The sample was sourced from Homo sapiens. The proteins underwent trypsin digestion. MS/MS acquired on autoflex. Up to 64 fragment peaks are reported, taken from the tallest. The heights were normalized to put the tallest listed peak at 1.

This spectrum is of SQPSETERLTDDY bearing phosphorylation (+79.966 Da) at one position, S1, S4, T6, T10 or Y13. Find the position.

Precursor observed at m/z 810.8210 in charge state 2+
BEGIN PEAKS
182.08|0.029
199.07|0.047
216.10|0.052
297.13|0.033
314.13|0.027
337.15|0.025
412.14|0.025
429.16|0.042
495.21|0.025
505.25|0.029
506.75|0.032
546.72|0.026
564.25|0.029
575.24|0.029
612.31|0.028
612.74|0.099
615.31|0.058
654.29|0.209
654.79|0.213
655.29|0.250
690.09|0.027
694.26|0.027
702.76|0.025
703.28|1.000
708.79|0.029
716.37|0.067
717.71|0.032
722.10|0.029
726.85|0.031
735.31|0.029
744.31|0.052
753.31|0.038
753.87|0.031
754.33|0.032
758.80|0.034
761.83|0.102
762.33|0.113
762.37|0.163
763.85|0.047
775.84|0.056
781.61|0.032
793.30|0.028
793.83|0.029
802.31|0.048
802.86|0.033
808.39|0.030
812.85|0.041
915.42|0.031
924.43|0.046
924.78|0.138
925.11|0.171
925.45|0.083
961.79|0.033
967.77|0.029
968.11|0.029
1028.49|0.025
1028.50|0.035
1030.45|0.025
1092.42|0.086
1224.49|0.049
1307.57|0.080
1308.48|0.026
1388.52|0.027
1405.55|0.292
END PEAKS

Position of the modification: T10. Written out: SQPSETERLT(ph)DDY. Checked against y1 at 182.08 and y3 at 412.14: T10 fits, no fit for Y13. The fragment evidence, b8 at 915.42 and b9 at 1028.50, agrees with T10 but not with T6. On the basis of b8 at 915.42, b9 at 1028.50 and y8 at 1092.42, the site that fits is T10, not S4.

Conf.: 0.98
Marked peaks: y1 182.08 | y3 412.14 | y8 1092.42 | y8++ 546.72 | y10 1308.48 | y11 1405.55 | y11++ 703.28 | b2 216.10 | b8 915.42 | b9 1028.50 | y11-H3PO4 1307.57 | y11-NH3 1388.52 | y11-H3PO4++ 654.29 | y11-H2O++ 694.26 | y12-NH3++ 758.80 | b2-NH3 199.07 | precursor-H3PO4++ 761.83 | precursor-NH3++ 802.31 | int PSE 314.13 | y11-H3PO4++ isotope 654.79 | y11-H3PO4++ 2nd isotope 655.29 | precursor-H3PO4++ isotope 762.33